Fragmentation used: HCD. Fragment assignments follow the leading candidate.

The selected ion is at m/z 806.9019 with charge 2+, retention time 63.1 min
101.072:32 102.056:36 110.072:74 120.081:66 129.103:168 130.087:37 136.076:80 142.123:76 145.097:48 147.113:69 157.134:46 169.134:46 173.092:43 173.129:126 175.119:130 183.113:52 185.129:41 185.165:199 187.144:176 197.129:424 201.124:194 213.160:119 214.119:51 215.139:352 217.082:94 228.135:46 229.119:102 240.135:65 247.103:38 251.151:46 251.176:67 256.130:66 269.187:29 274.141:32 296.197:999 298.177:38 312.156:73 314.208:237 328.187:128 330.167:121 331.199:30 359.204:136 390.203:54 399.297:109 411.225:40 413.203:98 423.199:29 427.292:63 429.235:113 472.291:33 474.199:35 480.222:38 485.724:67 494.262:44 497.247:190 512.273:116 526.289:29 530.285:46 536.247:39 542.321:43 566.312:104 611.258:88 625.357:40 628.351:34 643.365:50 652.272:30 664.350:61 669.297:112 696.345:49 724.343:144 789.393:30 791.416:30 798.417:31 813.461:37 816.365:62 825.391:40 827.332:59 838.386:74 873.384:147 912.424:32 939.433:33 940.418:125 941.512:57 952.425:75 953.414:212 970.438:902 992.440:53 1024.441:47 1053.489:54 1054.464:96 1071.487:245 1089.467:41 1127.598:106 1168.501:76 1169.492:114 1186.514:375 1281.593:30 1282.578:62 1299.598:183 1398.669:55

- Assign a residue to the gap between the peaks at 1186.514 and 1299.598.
  Gap: 113.084 | Match: leucine or isoleucine (L/I) | Residue mass: 113.084

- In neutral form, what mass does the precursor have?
  A neutral mass of 1611.789 Da follows from (m/z − 1.00728) × 2.

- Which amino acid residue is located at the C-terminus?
  Residue: asparagine (N).

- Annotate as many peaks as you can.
  110.07 -> Imm-H, 120.08 -> Imm-F, 173.13 -> internal TV-CO, 183.11 -> internal TV-H2O, 185.17 -> internal VI-CO, 187.14 -> a2+, 197.13 -> b2-H2O+, 201.12 -> internal TV, 213.16 -> internal VI, 215.14 -> b2+, 217.08 -> internal DT, 228.14 -> internal IN, 229.12 -> internal ID, 247.10 -> y2+, 251.15 -> internal HI, 256.13 -> internal TPG, 296.20 -> b3-H2O+, 312.16 -> internal IDT-H2O, 314.21 -> b3+, 328.19 -> internal VID, 330.17 -> internal IDT, 399.30 -> a4+, 423.20 -> internal GDHI, 427.29 -> b4+, 429.24 -> internal TVID, 474.20 -> internal PGFGD, 480.22 -> y4-NH3+, 485.72 -> y9++, 497.25 -> y4+, 536.25 -> y10++, 542.32 -> b5+, 611.26 -> internal PGFGDH, 625.36 -> b6-H2O+, 643.37 -> b6+, 652.27 -> y6-NH3+, 669.30 -> y6+, 816.37 -> y7+, 873.38 -> y8+, 952.43 -> y9-H2O+, 953.41 -> y9-NH3+, 970.44 -> y9+, 1054.46 -> y10-NH3+, 1071.49 -> y10+, 1168.50 -> y11-H2O+, 1169.49 -> y11-NH3+, 1186.51 -> y11+, 1281.59 -> y12-H2O+, 1282.58 -> y12-NH3+, 1299.60 -> y12+, 1398.67 -> y13+

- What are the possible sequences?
  LTVIDTPGFGDHINN (0.99)

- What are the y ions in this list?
  y2, y4, y6, y7, y8, y9, y10, y11, y12 and y13.

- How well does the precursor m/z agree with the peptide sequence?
  Theory gives m/z 806.9019; the error is then 0.0 ppm.